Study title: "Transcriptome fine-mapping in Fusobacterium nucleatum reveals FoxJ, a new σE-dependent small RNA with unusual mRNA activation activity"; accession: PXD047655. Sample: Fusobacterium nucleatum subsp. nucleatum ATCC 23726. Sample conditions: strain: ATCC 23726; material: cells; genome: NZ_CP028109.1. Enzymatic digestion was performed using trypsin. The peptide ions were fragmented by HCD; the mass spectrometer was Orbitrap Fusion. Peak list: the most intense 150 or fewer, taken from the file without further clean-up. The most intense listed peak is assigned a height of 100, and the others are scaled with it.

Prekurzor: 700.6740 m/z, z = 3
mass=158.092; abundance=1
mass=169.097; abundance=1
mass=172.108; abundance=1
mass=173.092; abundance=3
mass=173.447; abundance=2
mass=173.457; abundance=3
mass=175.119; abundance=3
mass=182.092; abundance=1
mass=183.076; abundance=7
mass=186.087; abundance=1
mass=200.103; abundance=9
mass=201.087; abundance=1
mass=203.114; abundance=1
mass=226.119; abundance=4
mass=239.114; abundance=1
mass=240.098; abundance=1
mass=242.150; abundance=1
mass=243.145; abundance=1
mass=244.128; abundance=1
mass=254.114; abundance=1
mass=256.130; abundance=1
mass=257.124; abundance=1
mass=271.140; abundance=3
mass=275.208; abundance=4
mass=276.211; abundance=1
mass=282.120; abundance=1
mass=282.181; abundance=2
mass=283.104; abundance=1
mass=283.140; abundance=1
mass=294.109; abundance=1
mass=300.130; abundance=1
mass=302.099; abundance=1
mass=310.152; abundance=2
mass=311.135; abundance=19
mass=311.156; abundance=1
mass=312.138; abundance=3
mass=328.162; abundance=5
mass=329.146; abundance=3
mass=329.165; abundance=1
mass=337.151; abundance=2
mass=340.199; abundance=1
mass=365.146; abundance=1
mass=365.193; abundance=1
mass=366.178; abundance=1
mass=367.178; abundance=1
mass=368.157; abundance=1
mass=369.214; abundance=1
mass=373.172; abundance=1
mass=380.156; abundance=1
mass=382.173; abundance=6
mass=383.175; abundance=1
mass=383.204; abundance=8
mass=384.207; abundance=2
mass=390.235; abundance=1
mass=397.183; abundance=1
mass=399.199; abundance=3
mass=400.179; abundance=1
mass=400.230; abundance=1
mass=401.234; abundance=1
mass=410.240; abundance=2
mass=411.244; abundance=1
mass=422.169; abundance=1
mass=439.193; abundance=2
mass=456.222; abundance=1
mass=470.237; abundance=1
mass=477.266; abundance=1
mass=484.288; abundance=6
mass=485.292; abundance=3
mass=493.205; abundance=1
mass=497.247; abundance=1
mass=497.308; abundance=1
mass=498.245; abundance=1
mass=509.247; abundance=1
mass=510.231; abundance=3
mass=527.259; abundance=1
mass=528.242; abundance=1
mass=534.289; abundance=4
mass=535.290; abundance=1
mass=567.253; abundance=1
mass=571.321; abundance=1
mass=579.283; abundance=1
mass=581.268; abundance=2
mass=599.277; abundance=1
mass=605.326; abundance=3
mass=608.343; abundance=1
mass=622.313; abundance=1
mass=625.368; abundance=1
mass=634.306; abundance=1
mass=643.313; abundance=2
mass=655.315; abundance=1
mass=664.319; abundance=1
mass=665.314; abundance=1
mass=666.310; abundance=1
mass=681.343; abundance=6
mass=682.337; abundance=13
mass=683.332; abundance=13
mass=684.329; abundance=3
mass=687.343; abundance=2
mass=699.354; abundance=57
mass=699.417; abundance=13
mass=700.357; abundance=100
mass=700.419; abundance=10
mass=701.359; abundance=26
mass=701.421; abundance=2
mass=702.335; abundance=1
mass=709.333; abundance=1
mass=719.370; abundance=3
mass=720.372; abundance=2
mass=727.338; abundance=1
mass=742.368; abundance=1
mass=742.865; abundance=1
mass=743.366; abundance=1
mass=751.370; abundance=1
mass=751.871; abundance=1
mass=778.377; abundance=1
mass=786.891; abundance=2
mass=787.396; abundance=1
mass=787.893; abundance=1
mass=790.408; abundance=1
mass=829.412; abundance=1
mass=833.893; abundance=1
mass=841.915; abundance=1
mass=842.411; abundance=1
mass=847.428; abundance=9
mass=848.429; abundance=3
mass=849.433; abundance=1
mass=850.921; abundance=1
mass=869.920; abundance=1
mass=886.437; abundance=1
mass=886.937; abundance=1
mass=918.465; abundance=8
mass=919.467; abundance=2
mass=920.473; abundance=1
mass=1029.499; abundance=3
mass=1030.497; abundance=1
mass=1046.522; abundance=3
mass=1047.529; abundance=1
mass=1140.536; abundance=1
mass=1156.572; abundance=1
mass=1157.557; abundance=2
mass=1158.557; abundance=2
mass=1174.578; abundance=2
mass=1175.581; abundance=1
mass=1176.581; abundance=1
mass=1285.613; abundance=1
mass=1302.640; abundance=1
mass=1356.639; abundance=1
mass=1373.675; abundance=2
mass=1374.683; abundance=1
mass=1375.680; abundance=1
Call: EAQAQAQAQQQAGANAGSDKK [99%]
Chemical formula: C83H138N30O34
Error: +0.5 ppm
Intensity explained: 33%
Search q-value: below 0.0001
Protein match: Chaperone protein DnaK (dnaK, D5RES0)
Labelled peaks:
- 275.208: y(2) +KK
- 390.235: y(3) +D
- 477.266: y(4) +S
- 534.289: y(5) +G
- 605.326: y(6) +A
- 719.370: y(7) +N
- 790.408: y(8) +A
- 847.428: y(9) +G
- 918.465: y(10) +A
- 1046.522: y(11) +Q
- 1174.578: y(12) +Q
- 1302.640: y(13) +Q
- 1373.675: y(14) +A
- 687.343: y(14) 2+
- 751.370: y(15) 2+ +Q
- 786.891: y(16) 2+ +A
- 850.921: y(17) 2+ +Q
- 886.437: y(18) 2+ +A
- 201.087: b(2) +EA
- 329.146: b(3) +Q
- 400.179: b(4) +A
- 528.242: b(5) +Q
- 599.277: b(6) +A
- 727.338: b(7) +Q
- 829.412: y(9)-H2O
- 1029.499: y(11)-NH3
- 1156.572: y(12)-H2O
- 1157.557: y(12)-NH3
- 579.283: y(12)-NH3 2+
- 1285.613: y(13)-NH3
- 643.313: y(13)-NH3 2+
- 1356.639: y(14)-NH3
- 742.368: y(15)-H2O 2+
- 742.865: y(15)-NH3 2+
- 778.377: y(16)-NH3 2+
- 841.915: y(17)-H2O 2+
- 842.411: y(17)-NH3 2+
- 183.076: b(2)-H2O
- 311.135: b(3)-H2O
- 382.173: b(4)-H2O
- 510.231: b(5)-H2O
- 581.268: b(6)-H2O
- 709.333: b(7)-H2O
- 173.092: a(2)
- 158.092: int. AN-CO
- 172.108: int. AQ-CO
- 186.087: int. AN
- 200.103: int. AQ
- 244.128: int. DK
- 257.124: int. QQ
- 271.140: int. AQA
- 328.162: int. QAQ
- 399.199: int. AQAQ
- 456.222: int. QAQQ
- 276.211: y(2) isotope
- 312.138: b(3)-H2O isotope
- 329.165: int. QAQ isotope
- 383.175: b(4)-H2O isotope
- 535.290: y(5) isotope
- 720.372: y(7) isotope
- 743.366: y(15)-NH3 2+ isotope
- 751.871: y(15) 2+ isotope
- 787.396: y(16) 2+ isotope
- 787.893: y(16) 2+ 2nd isotope
- 848.429: y(9) isotope
- 849.433: y(9) 2nd isotope
- 886.937: y(18) 2+ isotope
- 919.467: y(10) isotope
- 920.473: y(10) 2nd isotope
- 1030.497: y(11)-NH3 isotope
- 1047.529: y(11) isotope
- 1158.557: y(12)-NH3 isotope
- 1175.581: y(12) isotope
- 1176.581: y(12) 2nd isotope
- 1374.683: y(14) isotope
- 1375.680: y(14) 2nd isotope